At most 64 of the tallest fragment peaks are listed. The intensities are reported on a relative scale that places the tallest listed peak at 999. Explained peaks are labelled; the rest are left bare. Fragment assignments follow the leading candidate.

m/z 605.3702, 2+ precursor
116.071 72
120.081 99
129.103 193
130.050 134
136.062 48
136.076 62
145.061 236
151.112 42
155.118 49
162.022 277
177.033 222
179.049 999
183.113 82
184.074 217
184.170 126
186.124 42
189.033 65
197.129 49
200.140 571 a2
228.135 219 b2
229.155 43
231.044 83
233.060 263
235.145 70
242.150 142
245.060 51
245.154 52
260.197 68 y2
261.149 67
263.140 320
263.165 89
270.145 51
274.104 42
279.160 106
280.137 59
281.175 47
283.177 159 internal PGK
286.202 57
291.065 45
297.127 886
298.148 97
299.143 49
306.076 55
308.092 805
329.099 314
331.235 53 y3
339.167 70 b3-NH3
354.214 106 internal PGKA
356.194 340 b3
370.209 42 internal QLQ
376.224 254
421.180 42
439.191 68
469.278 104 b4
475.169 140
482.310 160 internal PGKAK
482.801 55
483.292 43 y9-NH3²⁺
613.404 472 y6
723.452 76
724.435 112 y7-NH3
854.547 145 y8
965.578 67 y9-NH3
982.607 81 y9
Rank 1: NLQLQPGKAKL (prob. 99%)
Modified residues: none | Formula: C54H96N16O15 | Share of listed intensity explained: 27% | Bond coverage: 6 of 10 | Source protein: Sterol carrier protein 2 (Scp2, P32020) | Location: 537-547 | Residues whose order the peaks leave open: N1-L2, P6-K8, K10-L11

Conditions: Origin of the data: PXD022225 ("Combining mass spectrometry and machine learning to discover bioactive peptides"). The sample originates from Mus musculus. Peptidome map of seven metabolically active mouse tissues (liver, muscle, ileum, brain, pancreas, epididymal and subcutaneous fat) from four diabetes-research mouse groups: leptin receptor-deficient db/db versus db/+ on C57BL/KS, and C57BL/6J on low-fat versus high-fat diet, with 12 animals per group. The data were used to train a machine learning model that ranks candidate bioactive peptides, some of which were then tested for function. Note that the peptides were measured with no protease digestion. The data were collected using HCD fragmentation.